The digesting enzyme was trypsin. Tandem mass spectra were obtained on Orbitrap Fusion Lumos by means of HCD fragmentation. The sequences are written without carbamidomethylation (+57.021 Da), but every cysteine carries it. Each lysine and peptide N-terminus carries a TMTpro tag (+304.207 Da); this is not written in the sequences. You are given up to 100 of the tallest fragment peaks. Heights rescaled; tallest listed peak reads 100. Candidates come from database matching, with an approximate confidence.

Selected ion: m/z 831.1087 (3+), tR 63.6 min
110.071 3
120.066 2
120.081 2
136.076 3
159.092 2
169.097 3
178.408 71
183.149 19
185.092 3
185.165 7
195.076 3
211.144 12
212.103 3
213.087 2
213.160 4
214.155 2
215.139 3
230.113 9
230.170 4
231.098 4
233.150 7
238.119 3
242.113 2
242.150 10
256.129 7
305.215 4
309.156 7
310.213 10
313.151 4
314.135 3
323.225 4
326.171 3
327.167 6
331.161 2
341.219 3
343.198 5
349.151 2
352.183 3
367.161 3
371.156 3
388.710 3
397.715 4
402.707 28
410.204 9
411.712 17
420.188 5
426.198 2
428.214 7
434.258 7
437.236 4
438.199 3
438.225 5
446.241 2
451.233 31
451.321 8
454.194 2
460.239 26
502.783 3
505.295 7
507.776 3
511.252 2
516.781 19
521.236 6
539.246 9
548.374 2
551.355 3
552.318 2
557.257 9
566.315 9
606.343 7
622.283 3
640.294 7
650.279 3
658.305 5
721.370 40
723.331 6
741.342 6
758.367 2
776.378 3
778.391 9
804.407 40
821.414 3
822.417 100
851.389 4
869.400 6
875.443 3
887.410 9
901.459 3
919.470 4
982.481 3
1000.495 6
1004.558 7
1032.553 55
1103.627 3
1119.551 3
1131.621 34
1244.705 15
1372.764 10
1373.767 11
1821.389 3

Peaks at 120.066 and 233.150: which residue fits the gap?
That is a gap of 113.084, so it matches leucine or isoleucine (L/I) (residue mass 113.084).

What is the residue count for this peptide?
Residues: 21.

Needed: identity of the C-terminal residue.
Threonine, symbol T.

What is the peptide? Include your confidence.
1) EATDTPIVIQPASATETTQLT: 99%

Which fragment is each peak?
y1 = 120.066; internal-ASA-H2O = 212.103; y2-H2O = 215.139; internal-ASA = 230.113; y2 = 233.150; internal-PAS-H2O = 238.119; internal-PAS = 256.129; tag ion = 305.215; internal-PIV = 310.213; internal-TTQ-H2O = 313.151; internal-DTP = 314.135; internal-PASA = 327.167; internal-TTQ = 331.161; internal-VIQ = 341.219; y3-H2O = 343.198; internal-PASAT = 428.214; b1 = 434.258; b2 = 505.295; internal-PIVIQ = 551.355; internal-PASATE = 557.257; b3 = 606.343; b4 = 721.370; b5-H2O = 804.407; b5 = 822.417; b6-H2O = 901.459; b6 = 919.470; a7 = 1004.558; b7 = 1032.553; a8 = 1103.627; y11 = 1119.551; b8 = 1131.621; b9 = 1244.705; b10 = 1372.764; b10 13C = 1373.767

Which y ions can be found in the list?
y1, y2 and y11.

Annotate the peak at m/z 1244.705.
m/z 1244.705 is due to b9, that is, the first 9 residues (EATDTPIVI), charge 1+.

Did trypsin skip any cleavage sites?
Zero.